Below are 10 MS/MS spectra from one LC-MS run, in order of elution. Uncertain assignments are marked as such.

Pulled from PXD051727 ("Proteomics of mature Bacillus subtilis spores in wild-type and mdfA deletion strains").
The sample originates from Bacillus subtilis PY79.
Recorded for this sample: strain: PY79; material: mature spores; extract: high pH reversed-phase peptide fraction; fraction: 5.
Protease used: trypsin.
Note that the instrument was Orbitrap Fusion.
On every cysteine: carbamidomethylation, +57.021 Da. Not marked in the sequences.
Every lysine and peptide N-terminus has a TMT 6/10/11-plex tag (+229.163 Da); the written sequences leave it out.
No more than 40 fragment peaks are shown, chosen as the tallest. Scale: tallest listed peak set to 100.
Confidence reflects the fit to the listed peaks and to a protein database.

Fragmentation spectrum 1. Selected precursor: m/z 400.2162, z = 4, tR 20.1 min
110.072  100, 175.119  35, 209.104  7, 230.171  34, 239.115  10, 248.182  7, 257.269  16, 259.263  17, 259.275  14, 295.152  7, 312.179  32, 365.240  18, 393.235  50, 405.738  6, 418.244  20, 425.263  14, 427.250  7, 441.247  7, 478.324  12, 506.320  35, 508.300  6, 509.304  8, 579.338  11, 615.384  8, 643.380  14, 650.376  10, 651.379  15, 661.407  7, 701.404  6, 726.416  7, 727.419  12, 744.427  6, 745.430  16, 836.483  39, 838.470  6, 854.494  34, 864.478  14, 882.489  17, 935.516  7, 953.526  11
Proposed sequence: YIHTHAAM(ox)LHR with an M+3 precursor, probability 90%
Intensity explained: 67% | Bond coverage: 8 of 10 | Protein: Putative aminopeptidase YsdC (ysdC, P94521) | Taxon: Bacillus subtilis
Fragment ions:
mz,ion
110.07,Imm-H
175.12,y1
209.10,internal-HA
230.17,cleaved tag
239.12,internal-HT
295.15,y2-NH3
312.18,y2
365.24,a1
393.24,b1
425.26,y3
441.25,b5++
478.32,a2
506.32,b2
508.30,y4-CH4SO
509.30,y4-CH4SO isotope
579.34,y5-CH4SO
615.38,a3
643.38,b3
650.38,y6-CH4SO
651.38,y6-CH4SO isotope
726.42,b4-H2O
727.42,b4-H2O isotope
744.43,b4
745.43,b4 isotope

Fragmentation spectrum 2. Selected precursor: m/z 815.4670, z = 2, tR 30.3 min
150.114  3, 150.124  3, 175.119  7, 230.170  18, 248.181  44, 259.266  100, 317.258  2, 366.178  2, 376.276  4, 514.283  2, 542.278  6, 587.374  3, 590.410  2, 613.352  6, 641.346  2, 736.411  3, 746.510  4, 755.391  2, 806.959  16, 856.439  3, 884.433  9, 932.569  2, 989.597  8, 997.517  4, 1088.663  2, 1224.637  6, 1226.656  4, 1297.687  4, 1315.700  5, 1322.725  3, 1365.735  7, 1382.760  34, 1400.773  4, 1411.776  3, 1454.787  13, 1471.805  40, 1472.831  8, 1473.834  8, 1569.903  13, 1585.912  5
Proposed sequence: AN(-nh3)GSVGGEITKR, probability 70%
Fragment ions:
mz,ion
175.12,y1
230.17,cleaved tag
514.28,a4
542.28,b4
613.35,a5
641.35,b5
746.51,y4
755.39,b7
806.96,precursor-NH3++
856.44,a8
884.43,b8
932.57,y6
989.60,y7
997.52,b9
1088.66,y8

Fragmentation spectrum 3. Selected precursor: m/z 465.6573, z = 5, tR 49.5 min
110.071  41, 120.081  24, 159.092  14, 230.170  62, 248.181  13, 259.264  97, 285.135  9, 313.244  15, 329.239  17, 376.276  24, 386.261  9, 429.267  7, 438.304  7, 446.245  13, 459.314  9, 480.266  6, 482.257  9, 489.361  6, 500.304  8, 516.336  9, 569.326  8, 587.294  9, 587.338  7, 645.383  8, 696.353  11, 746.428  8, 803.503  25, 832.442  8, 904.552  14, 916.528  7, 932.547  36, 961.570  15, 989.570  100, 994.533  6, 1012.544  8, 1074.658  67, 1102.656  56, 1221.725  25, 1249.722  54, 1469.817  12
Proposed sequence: AQM(ox)ARGVDFTSGPVKER with an M+1 precursor, probability 35%
Fragment ions:
mz,ion
120.08,Imm-F
230.17,cleaved tag
429.27,b2
480.27,b7++
696.35,b11-H2O++
1102.66,y8
1249.72,y9

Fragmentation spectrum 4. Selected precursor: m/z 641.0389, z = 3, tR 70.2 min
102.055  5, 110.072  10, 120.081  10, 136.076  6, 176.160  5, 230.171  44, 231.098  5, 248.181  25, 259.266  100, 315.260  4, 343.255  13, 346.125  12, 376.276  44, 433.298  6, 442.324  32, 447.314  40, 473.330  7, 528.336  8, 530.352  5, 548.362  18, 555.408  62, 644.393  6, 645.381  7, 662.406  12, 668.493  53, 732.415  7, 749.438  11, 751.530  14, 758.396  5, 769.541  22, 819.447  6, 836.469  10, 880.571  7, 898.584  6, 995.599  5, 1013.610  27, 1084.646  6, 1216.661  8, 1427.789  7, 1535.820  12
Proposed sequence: LVLLTEDASSNTAK with an M+1 precursor, probability 99%
Intensity explained: 70% | Bond coverage: 13 of 13 | Protein: RNA-binding protein YlxQ (rulQ, P32729) | Taxon: Bacillus subtilis
Fragment ions:
mz,ion
102.06,Imm-E
230.17,cleaved tag
231.10,internal-TE
315.26,a1
343.26,b1
346.13,internal-TED
376.28,y1
442.32,b2
447.31,y2
530.35,y3-H2O
548.36,y3
555.41,b3
644.39,y4-H2O
645.38,y4-NH3
662.41,y4
668.49,b4
732.42,y5-NH3
749.44,y5
751.53,b5-H2O
769.54,b5
819.45,y6-NH3
836.47,y6
880.57,b6-H2O
898.58,b6
995.60,b7-H2O
1013.61,b7
1084.65,b8

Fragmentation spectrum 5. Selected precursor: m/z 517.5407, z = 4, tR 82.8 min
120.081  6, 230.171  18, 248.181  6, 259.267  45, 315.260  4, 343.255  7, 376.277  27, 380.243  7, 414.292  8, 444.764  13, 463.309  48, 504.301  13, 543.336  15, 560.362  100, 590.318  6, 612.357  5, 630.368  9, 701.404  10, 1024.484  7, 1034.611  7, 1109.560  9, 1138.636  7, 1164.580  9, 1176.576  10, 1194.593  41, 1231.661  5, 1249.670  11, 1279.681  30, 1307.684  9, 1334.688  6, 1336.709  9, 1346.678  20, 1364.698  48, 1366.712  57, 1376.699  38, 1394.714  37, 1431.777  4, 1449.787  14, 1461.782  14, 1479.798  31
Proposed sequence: IAESAVEGIGLSIPSK with a calcium ion in place of two protons (+37.947 Da); the site is not settled, probability 90%
Protein: Uncharacterized serine protease YyxA (yyxA, P39668) | Taxon: Bacillus subtilis
Fragment ions:
mz,ion
230.17,cleaved tag
315.26,a1
343.26,b1
376.28,y1
414.29,b2
463.31,y2
543.34,b3
560.36,y3
612.36,b4-H2O
630.37,b4
701.40,b5
1024.48,b8
1176.58,b10-H2O
1194.59,b10
1249.67,y10-H2O
1279.68,a11
1307.68,b11
1366.71,a12
1376.70,b12-H2O
1394.71,b12

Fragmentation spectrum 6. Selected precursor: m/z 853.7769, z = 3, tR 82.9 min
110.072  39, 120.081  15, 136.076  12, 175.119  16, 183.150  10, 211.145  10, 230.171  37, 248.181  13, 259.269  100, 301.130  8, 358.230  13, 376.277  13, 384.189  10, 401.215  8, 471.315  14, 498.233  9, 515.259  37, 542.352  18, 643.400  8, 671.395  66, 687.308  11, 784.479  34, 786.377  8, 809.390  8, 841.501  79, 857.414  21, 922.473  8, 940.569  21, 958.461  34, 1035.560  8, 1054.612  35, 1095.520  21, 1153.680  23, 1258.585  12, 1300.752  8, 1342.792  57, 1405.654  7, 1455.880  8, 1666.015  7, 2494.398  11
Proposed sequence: QLAEIGVNVFYHTAVGDNPER with an M+1 precursor, probability 99%
Intensity explained: 71% | Bond coverage: 18 of 20 | Protein: Putative competence-damage inducible protein (cinA, P46323) | Taxon: Bacillus subtilis
Fragment ions:
mz,ion
110.07,Imm-H
120.08,Imm-F
136.08,Imm-Y
175.12,y1
230.17,cleaved tag
301.13,internal-YH
358.23,b1
384.19,y3-NH3
401.22,y3
471.32,b2
498.23,y4-NH3
515.26,y4
542.35,b3
643.40,a4
671.40,b4
687.31,y6
784.48,b5
786.38,y7
841.50,b6
857.41,y8
940.57,b7
958.46,y9
1054.61,b8
1095.52,y10
1153.68,b9
1258.59,y11
1300.75,b10
1405.65,y12

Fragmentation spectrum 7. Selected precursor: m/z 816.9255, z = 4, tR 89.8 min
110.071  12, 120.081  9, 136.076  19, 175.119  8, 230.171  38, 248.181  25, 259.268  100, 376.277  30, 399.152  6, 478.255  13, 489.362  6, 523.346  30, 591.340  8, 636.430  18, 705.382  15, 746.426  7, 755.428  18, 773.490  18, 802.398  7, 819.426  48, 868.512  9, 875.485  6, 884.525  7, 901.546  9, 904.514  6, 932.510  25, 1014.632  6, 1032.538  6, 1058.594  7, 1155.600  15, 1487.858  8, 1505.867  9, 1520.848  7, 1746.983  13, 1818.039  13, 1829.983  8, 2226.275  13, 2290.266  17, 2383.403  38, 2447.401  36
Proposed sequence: TM(ox)LNNIIENNDGPFENSTIQHIFK with an M+1 precursor, probability 80%
Fragment ions:
mz,ion
110.07,Imm-H
120.08,Imm-F
230.17,cleaved tag
376.28,y1
478.26,b2
523.35,y2
591.34,b3
636.43,y3
705.38,b4
755.43,b5-CH4SO
773.49,y4
802.40,b5-NH3
819.43,b5
868.51,b6-CH4SO
884.53,y5-NH3
901.55,y5
904.51,a6
932.51,b6
1014.63,y6

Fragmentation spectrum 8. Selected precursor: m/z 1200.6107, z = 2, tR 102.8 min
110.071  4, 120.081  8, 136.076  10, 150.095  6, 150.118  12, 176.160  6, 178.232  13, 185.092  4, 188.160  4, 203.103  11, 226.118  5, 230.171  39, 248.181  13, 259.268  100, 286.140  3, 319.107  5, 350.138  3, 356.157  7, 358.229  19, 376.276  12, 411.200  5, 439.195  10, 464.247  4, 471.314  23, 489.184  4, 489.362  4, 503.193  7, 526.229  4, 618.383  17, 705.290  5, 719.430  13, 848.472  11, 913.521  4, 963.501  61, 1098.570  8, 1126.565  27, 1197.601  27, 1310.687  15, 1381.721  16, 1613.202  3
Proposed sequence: QLFTEDYALALISPSGNM(ox)PS with an M+1 precursor, probability 99%
Intensity explained: 61% | Bond coverage: 13 of 19 | Protein: Uncharacterized zinc protease YmxG (ymxG, Q04805) | Taxon: Bacillus subtilis
Fragment ions:
mz,ion
120.08,Imm-F
136.08,Imm-Y
185.09,y2-H2O
203.10,y2
230.17,cleaved tag
286.14,y3-CH4SO
319.11,internal-GNM(ox)
350.14,y3
356.16,internal-PSGN
358.23,b1
471.31,b2
503.19,y5-H2O
618.38,b3
705.29,y7
719.43,b4
848.47,b5
963.50,b6
1098.57,a7
1126.57,b7
1197.60,b8
1310.69,b9
1381.72,b10

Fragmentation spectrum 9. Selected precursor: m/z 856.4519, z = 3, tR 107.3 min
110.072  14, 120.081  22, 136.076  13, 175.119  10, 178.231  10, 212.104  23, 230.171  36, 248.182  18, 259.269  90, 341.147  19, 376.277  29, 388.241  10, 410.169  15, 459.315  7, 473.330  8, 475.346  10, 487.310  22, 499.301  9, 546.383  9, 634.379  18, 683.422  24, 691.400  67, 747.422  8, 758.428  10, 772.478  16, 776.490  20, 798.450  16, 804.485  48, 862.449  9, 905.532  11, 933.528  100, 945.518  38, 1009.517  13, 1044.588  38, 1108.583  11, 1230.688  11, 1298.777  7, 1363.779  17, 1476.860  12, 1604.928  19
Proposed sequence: ASVFGIEPNESVVFDAILM(ox)QR, probability 99%
Precursor error: +1.3 ppm | Intensity explained: 64% | Bond coverage: 11 of 20 | Protein: Large ribosomal subunit protein uL4 (rplD, P42921) | Taxon: Bacillus subtilis
Fragment ions:
mz,ion
120.08,Imm-F
175.12,y1
230.17,cleaved tag
341.15,internal-EPN
388.24,b2
459.32,a3
487.31,b3
499.30,y4-CH4SO
634.38,b4
683.42,y6-CH4SO
691.40,b5
747.42,y6
776.49,a6
798.45,y7-CH4SO
804.49,b6
862.45,y7
905.53,a7
933.53,b7
945.52,y8-CH4SO
1009.52,y8
1044.59,y9-CH4SO
1108.58,y9
1230.69,y11-CH4SO

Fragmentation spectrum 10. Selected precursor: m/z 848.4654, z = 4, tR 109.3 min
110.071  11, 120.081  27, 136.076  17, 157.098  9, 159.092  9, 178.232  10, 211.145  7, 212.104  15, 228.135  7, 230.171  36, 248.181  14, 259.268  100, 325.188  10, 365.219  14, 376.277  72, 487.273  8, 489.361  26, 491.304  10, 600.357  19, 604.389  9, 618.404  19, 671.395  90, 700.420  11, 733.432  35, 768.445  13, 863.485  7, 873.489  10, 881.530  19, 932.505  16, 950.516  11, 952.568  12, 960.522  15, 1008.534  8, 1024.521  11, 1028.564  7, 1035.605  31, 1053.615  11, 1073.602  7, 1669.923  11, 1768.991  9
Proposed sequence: EQLAPLATVITPNLFEASQLSGM(ox)DELK with an M+1 precursor, probability 85%
Intensity explained: 64% | Bond coverage: 12 of 26 | Protein: Pyridoxine kinase (pdxK, P39610) | Taxon: Bacillus subtilis
Fragment ions:
mz,ion
120.08,Imm-F
211.15,internal-PL
212.10,internal-PN
228.14,internal-NL
230.17,cleaved tag
325.19,internal-PNL
376.28,y1
487.27,b2
489.36,y2
600.36,b3
618.40,y3
671.40,b4
733.43,y4
768.45,b5
873.49,y6-CH4SO
881.53,b6
952.57,b7
960.52,y7-CH4SO
1024.52,y7
1035.61,b8-H2O
1053.62,b8
1073.60,y8-CH4SO